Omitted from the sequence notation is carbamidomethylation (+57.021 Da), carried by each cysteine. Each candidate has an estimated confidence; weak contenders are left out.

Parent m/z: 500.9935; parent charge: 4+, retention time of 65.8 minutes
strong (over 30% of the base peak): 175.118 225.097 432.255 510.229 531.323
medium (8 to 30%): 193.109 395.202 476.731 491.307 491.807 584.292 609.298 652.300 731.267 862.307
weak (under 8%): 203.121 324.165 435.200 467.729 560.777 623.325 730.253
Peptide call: SHVAAVHSYPAGNTVGYDR
How sure: fairly confident, 90%
Elemental formula: C87H129N27O28 | Error: -2.6 ppm | Matched intensity: 54% | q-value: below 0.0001 | Protein: Broad specificity amino-acid racemase (alr, Q88GJ9) | Residues: 285-303 | Species: Pseudomonas putida
Fragment ions: 175.118 = y1, 510.229 = y4, 609.298 = y5, 225.097 = b2, 324.165 = b3, 395.202 = b4, 476.731 = b9²⁺, 560.777 = b11²⁺, 435.200 = y3-H2O, 467.729 = b9-H2O²⁺

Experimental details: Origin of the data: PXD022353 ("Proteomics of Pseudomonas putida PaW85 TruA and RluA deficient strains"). Sample organism: Pseudomonas putida KT2440. Recorded for this sample: strain: PaW85 (KT2440 isogenic); material: whole cells; genotype: truA deletion; medium: M9 glucose + casamino acids; time: mid-log phase. Digestion of the proteins employed trypsin. The instrument was LTQ Orbitrap XL.